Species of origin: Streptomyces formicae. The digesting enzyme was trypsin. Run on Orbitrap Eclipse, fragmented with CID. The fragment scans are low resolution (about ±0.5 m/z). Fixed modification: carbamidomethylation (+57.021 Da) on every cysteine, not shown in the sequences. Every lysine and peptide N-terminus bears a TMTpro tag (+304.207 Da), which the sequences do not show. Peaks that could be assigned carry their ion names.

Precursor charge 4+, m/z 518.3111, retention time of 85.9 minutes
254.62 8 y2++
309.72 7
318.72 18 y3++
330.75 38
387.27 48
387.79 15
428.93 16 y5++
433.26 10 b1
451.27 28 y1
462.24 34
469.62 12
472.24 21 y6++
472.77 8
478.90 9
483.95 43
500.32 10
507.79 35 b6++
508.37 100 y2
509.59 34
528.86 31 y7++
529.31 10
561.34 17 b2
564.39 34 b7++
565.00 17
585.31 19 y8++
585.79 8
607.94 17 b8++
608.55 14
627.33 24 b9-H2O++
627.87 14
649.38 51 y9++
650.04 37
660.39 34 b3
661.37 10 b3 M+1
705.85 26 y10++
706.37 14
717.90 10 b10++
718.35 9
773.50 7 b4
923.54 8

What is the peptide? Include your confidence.
QQVIQLLSGYQGK (99%)

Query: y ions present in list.
y1, y2, y3, y5, y6, y7, y8, y9 and y10.

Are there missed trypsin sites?
Count: 0.

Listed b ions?
b1, b2, b3, b4, b6, b7, b8 and b10.

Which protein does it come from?
ATP-dependent Clp protease, ATP-binding subunit ClpC (KY5_4488, A0A291QDC0), residues 136 to 148.